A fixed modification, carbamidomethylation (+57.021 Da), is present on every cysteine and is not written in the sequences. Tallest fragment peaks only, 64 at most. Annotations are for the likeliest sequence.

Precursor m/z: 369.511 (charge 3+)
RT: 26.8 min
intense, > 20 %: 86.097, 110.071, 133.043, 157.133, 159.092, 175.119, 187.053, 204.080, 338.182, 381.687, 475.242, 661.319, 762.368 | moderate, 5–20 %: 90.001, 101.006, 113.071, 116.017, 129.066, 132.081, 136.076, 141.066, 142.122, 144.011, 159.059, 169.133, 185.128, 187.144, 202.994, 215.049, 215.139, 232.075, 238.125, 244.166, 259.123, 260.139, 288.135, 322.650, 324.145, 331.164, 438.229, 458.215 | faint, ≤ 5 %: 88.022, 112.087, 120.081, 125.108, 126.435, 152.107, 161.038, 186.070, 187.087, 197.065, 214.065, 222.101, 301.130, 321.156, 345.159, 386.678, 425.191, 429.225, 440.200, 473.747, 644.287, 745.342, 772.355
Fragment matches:
y1 +R: 175.119
y2 +Y: 338.182
y3 +H: 475.242
y3++: 238.125
y4 +W: 661.319
y4++: 331.164
y5 +T: 762.368
y5++: 381.687
y6++ +L: 438.229
y7++ +A: 473.747
b2 +CA: 232.075
b3 +L: 345.159
y2-NH3: 321.156
y3-NH3: 458.215
y4-NH3++: 322.650
y5-NH3: 745.342
y6-H2O++: 429.225
b2-H2O: 214.065
a1: 133.043
a2: 204.080
AL-CO internal: 157.133
AL internal: 185.128
LT-CO internal: 187.144
LT internal: 215.139
TW-CO internal: 260.139
TW internal: 288.135
HY internal: 301.130
WH internal: 324.145
TWH internal: 425.191
imm. L/I: 86.097
imm. H: 110.071
imm. R-NH3: 112.087
imm. Y: 136.076
imm. W: 159.092
Sequence: CALTWHYR, 0.99
Modified residues: only the fixed ones | Calculated monoisotopic mass: 1105.5127 Da | Share of listed intensity explained: 79% | Bond coverage: 7 of 7 | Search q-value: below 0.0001 | Source protein: Trehalose-6-phosphate phosphatase (SMACR_07606, A0A8S9A197) | Protein's organism: Sordaria macrospora | Order taken from the database: none

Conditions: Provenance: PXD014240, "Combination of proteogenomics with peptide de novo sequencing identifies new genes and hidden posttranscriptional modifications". Sample source (organism): Sordaria macrospora. Digestion: trypsin.